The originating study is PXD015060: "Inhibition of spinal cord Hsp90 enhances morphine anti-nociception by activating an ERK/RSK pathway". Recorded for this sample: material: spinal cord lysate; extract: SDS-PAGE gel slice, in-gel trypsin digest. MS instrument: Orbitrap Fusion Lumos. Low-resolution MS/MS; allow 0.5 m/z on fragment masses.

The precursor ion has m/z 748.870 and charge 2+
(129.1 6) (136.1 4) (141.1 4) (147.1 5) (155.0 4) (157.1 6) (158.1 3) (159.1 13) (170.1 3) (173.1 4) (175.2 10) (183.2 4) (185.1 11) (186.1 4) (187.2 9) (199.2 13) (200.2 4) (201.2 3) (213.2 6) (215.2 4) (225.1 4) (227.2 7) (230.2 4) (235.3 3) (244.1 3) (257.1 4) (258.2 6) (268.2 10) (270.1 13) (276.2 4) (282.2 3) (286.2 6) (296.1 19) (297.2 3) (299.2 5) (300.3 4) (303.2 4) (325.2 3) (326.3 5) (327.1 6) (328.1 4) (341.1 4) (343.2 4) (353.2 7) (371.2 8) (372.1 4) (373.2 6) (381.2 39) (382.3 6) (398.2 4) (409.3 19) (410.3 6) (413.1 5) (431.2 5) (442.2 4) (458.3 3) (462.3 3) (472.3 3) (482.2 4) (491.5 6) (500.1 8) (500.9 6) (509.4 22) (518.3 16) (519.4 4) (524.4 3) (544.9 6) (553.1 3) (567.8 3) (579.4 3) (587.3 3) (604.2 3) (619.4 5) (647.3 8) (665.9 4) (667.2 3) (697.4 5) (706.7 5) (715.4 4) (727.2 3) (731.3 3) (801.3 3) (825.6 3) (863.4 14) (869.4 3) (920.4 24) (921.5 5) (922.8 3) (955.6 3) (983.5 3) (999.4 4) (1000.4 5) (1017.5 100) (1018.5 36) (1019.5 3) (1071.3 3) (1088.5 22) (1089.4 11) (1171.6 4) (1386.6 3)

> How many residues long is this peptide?
It contains 14 residues.

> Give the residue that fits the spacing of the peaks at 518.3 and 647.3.
Observed difference: 129.0. Matching residue: glutamate (E). Residue mass: 129.0.

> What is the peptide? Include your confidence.
- (-17.03)-QALIAPGDTESQQR | 99%

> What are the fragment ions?
m/z 155.0: a2
m/z 175.2: y1
m/z 183.2: b2
m/z 268.2: a3
m/z 286.2: y2-NH3
m/z 296.1: b3
m/z 303.2: y2
m/z 381.2: a4
m/z 409.3: b4
m/z 410.3: b4 isotope
m/z 431.2: y3
m/z 462.3: b5-H2O
m/z 509.4: y9++
m/z 518.3: y4
m/z 519.4: y4 isotope
m/z 647.3: y5
m/z 863.4: y7
m/z 920.4: y8
m/z 921.5: y8 isotope
m/z 999.4: y9-H2O
m/z 1000.4: y9-NH3
m/z 1017.5: y9
m/z 1018.5: y9 isotope
m/z 1088.5: y10
m/z 1089.4: y10 isotope

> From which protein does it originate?
Talin-2 (Tln2, Q71LX4), residues 1174 to 1187.

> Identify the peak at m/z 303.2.
m/z 303.2, ion y2, the last 2 residues (QR), charge 1+.